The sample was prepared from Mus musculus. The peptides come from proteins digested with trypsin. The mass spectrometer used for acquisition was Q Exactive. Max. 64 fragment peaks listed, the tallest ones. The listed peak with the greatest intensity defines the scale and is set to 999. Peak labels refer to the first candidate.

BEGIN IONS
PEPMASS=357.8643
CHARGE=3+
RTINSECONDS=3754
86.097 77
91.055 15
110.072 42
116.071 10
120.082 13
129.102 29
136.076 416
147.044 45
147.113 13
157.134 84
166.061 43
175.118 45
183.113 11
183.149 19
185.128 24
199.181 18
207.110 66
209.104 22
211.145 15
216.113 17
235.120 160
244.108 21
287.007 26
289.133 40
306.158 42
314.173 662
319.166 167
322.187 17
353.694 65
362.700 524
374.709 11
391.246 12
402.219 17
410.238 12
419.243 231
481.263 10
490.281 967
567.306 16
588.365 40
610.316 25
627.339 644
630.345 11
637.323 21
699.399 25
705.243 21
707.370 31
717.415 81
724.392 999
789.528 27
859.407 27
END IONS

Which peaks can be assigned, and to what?
86.097  imm(L/I)
110.072  imm(H)
136.076  imm(Y)
157.134  int. AL-CO
175.118  y(1)
183.149  int. LP-CO
185.128  int. AL
207.110  a(2)
209.104  int. HA
211.145  int. LP
235.120  int. PH
289.133  y(2)-NH3
306.158  y(2)
314.173  y(5) 2+
322.187  int. HAI
362.700  y(6) 2+
374.709  b(7)-H2O 2+
402.219  y(3)-NH3
419.243  y(3)
490.281  y(4)
610.316  y(5)-NH3
627.339  y(5)
707.370  y(6)-NH3
724.392  y(6)

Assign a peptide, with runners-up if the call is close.
YALPHAIMR
Probability: 0.99

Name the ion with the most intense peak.
The peak at m/z 724.392 is the ion y(6), which here means the last 6 residues (PHAIMR), charge 1+.